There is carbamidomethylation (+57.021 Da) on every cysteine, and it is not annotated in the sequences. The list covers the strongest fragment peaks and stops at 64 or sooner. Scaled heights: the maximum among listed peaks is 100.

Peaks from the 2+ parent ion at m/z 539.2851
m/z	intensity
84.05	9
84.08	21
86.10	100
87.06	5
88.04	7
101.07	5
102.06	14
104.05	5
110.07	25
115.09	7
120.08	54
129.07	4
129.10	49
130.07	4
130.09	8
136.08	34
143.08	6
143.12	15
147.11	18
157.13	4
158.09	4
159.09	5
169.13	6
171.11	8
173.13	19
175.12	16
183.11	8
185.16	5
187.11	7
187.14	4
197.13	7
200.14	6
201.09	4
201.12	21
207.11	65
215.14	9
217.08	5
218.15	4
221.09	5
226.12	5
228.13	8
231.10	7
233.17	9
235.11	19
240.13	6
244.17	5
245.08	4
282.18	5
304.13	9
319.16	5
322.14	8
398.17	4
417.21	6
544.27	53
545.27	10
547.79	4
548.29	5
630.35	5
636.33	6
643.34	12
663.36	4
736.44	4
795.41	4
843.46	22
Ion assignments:
  84.05 imm. Q-NH3
  84.08 imm. K-NH3
  86.10 imm. L/I
  88.04 imm. D
  101.07 imm. Q
  120.08 imm. F
  129.10 y_1-H2O
  130.09 y_1-NH3
  147.11 y_1
  169.13 int VP-CO
  173.13 int SL-CO
  183.11 int SL-H2O
  197.13 int VP
  201.12 int SL
  207.11 a_2
  226.12 int PQ
  235.11 b_2
  304.13 b_3-H2O
  319.16 y_3
  322.14 b_3
  398.17 int PQGD
  417.21 b_4-H2O
  544.27 y_5
  643.34 y_6
  843.46 y_8
Assignment: SFSLVPQGDK (0.98)
Precursor mass error: +5.0 ppm
Bond coverage: 6 of 9
Order not fixed by the main ion series: S1-F2, P6-Q7, G8-D9

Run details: Protease for the digest: trypsin.